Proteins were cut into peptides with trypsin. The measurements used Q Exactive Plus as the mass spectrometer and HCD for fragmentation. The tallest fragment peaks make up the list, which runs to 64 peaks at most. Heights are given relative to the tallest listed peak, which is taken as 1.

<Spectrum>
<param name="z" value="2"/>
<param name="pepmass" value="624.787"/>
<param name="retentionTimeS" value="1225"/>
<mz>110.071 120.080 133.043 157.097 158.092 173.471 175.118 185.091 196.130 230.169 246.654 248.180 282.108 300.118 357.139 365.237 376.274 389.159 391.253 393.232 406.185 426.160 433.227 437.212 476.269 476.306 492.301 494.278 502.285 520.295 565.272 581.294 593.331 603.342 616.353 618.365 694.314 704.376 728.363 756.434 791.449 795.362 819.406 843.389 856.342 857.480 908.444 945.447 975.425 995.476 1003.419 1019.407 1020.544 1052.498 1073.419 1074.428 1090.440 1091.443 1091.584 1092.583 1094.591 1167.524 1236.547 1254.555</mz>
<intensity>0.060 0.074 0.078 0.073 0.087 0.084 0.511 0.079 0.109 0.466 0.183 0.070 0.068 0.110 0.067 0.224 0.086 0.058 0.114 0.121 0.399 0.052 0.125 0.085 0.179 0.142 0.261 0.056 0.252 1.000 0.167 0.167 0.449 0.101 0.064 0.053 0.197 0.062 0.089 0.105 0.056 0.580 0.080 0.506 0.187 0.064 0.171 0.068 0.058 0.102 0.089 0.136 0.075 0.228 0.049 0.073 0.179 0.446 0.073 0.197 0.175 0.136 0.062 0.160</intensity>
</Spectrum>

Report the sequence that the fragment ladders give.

The precursor has m/z 624.787 and charge 2+, which gives a neutral mass of 1247.559 Da.

y series from the C-terminal end, starting value H2O + H+ (19.018):
y1 175.118: +156.100 = R
y3 406.185: +231.067 = possibly A + C(+57.02)
y ion 856.342: +450.157 = a gap (residues unknown)
Gap between the last y ion and the whole peptide (MH+): 392.22 = Y with the terminal +229.16

Take a proton (1.007) as the start and read the b series from the N-terminus:
b1 393.232: +392.225 = Y with the terminal +229.16
b3 581.294: +188.062 = possibly G + M, or S + T
b4 728.363: +147.069 = F
b5 843.389: +115.026 = D
b6 1003.419: +160.030 = C(+57.02)
Step from the final b ion to the whole peptide (MH+ - H2O): 227.14 = possibly A + R, or L/I + N, or Q + V

Given the precursor mass, the b ion at 1003.419 and the y ion at 175.118 break bonds that are 71.04 apart: A

Result: [TMT6plex]-Y[gap 188.062]FDC[Carbamidomethyl]AR, incomplete where a mass is shown.

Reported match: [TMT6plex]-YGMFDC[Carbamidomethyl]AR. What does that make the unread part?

The gap of 188.062 is GM, calculated 188.062.
The whole peptide comes to 1247.563 Da, against 1247.559 measured.

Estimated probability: 99%
Fragment ions:
- F immonium, 120.08
- C(cam) immonium, 133.04
- y1-NH3, 158.09
- y1, 175.12
- whole tag, 230.17
- a1, 365.24
- y3-NH3, 389.16
- b1, 393.23
- y3, 406.19
- b3, 581.29
- b4, 728.36
- b5, 843.39
- y7, 856.34
- a6, 975.43
- b6, 1003.42